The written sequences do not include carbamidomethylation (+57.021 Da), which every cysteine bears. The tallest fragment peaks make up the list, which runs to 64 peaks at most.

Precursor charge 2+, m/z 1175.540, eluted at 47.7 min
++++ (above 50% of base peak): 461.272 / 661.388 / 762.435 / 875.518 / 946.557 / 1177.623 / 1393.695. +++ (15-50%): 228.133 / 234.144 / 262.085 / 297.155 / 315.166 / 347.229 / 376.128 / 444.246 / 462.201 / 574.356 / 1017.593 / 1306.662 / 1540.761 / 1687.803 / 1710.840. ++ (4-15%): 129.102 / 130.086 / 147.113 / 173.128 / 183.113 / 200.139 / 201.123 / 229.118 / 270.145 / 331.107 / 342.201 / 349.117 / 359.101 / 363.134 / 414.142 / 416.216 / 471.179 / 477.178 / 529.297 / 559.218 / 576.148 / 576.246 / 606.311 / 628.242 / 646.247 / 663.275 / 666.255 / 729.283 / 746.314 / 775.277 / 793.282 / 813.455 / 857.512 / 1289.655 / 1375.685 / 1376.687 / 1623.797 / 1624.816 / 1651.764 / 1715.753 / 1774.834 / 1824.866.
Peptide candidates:
1) VTNM(+15.99)NSM(+15.99)FSECAALTSLNLSK: very strong, 99%
Calculated monoisotopic mass: 2349.0651 Da
Share of listed intensity explained: 87%
Annotation: y1 (147.11) | y2 (234.14) | y3 (347.23) | y4 (461.27) | y5 (574.36) | y6 (661.39) | y7 (762.44) | y8 (875.52) | y9 (946.56) | y10 (1017.59) | y11 (1177.62) | y12 (1306.66) | y13 (1393.70) | y14 (1540.76) | y15 (1687.80) | y16 (1774.83) | b2 (201.12) | b3 (315.17) | b4 (462.20) | b5 (576.25) | b6 (663.28) | y1-H2O (129.10) | y1-NH3 (130.09) | y4-NH3 (444.25) | y8-H2O (857.51) | y13-H2O (1375.69) | y15-CH4SO (1623.80) | y16-CH4SO (1710.84) | y17-CH4SO (1824.87) | b2-H2O (183.11) | b3-H2O (297.16) | b5-NH3 (559.22) | b6-NH3 (646.25) | b7-CH4SO (746.31) | b7-NH3 (793.28) | a2 (173.13) | LN-CO internal (200.14) | LN internal (228.13) | NM(+15.99) internal (262.09) | M(+15.99)NS-H2O internal (331.11) | M(+15.99)NS internal (349.12) | TNM(+15.99) internal (363.13) | NM(+15.99)N internal (376.13) | TSLN internal (416.22) | TNM(+15.99)N internal (477.18) | y13-H2O M+1 (1376.69)

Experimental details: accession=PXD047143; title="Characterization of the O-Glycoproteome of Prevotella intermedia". Taxon: Prevotella intermedia ATCC 25611 = DSM 20706. Sample details: strain: ATCC 25611. Peptides were produced with trypsin as the protease. The mass spectrometer used for acquisition was Orbitrap Fusion Lumos.